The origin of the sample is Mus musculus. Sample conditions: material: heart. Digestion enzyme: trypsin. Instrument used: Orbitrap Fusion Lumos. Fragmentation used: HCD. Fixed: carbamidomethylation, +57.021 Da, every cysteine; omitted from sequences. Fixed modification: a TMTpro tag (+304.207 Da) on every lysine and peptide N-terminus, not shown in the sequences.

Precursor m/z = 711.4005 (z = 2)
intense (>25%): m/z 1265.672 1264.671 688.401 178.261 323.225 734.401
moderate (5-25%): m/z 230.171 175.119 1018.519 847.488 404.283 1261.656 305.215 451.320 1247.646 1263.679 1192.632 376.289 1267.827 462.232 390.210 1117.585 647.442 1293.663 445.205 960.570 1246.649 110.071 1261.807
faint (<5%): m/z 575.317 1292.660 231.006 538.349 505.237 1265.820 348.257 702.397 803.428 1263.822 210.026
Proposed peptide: VSQDLIGTER (prob. 99%)
Modified residues: only the fixed ones; Elemental formula: C54[13C]7H105N15[15N]2O21; Calculated mass: 1420.7846 Da; Precursor mass error: +1.3 ppm; Share of listed intensity explained: 34%; Bonds covered: 6 of 9; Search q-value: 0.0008; Protein: Inhibitor of nuclear factor kappa-B kinase-interacting protein (Ikbip, Q9DBZ1); Protein positions: 283-292; Organism: Mus musculus; Precursor neutral mass: 1420.786 Da; Order taken from the database: S2-Q3, G7-E9
Matched peaks:
y1	175.119
y4	462.232
y5	575.317
y6	688.401
y7	803.428
y9	1018.519
b1	404.283
b4	734.401
b5	847.488
b6	960.570
y4-NH3	445.205
a1	376.289
parent-H2O 2+	702.397
tag ion	305.215